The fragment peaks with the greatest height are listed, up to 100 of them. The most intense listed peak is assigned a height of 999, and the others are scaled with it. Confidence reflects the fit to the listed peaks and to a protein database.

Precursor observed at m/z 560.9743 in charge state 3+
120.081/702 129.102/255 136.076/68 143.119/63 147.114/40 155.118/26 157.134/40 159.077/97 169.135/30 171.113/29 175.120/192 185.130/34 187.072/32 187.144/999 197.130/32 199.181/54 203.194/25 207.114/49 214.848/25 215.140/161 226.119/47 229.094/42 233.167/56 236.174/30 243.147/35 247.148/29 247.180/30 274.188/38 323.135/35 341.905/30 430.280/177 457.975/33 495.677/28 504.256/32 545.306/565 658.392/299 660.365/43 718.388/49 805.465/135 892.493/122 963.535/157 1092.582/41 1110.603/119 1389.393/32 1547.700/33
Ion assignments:
175.120	y1
274.188	y2
430.280	y3
545.306	y4
658.392	y5
805.465	y6
892.493	y7
963.535	y8
1110.603	y9
215.140	b2
718.388	b6
1092.582	y9-H2O
197.130	b2-H2O
187.144	a2
159.077	int(AS)
229.094	int(NN)
243.147	int(NK)
504.256	int(NNKF)
120.081	immonium F
Candidates, best first:
  TLNNKFASFIDK[Formyl]VR | 90%
Calculated monoisotopic mass: 1679.8995 Da
Mass error: +0.9 ppm
Backbone bonds with an ion: 10 of 13
Precursor neutral mass: 1679.901 Da
Order not fixed by the main ion series: T1-L2, N3-K5

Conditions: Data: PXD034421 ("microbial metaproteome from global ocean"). The sample was obtained from Escherichia coli. Experimental condition: material: seawater plankton. Enzyme: trypsin. Instrument = Q Exactive.